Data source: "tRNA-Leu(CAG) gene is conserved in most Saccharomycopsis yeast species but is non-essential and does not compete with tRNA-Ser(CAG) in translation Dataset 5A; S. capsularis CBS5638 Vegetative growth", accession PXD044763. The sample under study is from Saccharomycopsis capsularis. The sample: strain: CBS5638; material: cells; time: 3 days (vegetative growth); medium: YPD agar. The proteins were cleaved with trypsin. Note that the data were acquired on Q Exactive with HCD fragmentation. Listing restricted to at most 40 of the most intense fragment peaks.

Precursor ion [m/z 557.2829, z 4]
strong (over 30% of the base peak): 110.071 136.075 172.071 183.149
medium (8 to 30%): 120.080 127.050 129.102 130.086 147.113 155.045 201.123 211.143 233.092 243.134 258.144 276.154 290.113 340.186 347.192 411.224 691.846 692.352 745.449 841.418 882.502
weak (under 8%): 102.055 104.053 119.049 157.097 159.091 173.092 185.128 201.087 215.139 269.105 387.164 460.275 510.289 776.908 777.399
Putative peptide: GNYPIEAVTMMHHTALLAEK
Estimated confidence: 0.99
Cleavages seen: 11 of 19
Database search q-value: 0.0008
Protein: Pyruvate kinase (DASC09_000290, A0AAV5QDD5)
Location: 343-362
Residues the ladder does not order: G1-N2, Y3-I5, A7-V8, T9-M11, T14-L16
Identified fragments: 136.075 -> Imm-Y, 183.149 -> internal PI-CO, 172.071 -> b_2+, 110.071 -> Imm-H, 147.113 -> y_1+, 155.045 -> b_2-NH3+, 129.102 -> y_1-H2O+, 211.143 -> internal PI, 130.086 -> y_1-NH3+, 347.192 -> y_3+, 258.144 -> y_2-H2O+, 692.352 -> y_12++ isotope, 201.123 -> internal VT, 882.502 -> y_8+, 411.224 -> internal PIEA, 841.418 -> y_15++, 340.186 -> internal PIE, 691.846 -> y_12++, 745.449 -> y_7+, 276.154 -> y_2+, 243.134 -> internal IE, 510.289 -> y_9++, 102.055 -> Imm-E, 201.087 -> internal EA, 776.908 -> y_14++, 215.139 -> internal IE-CO, 185.128 -> internal AL, 269.105 -> internal MH, 460.275 -> y_4+, 104.053 -> Imm-M, 173.092 -> internal TA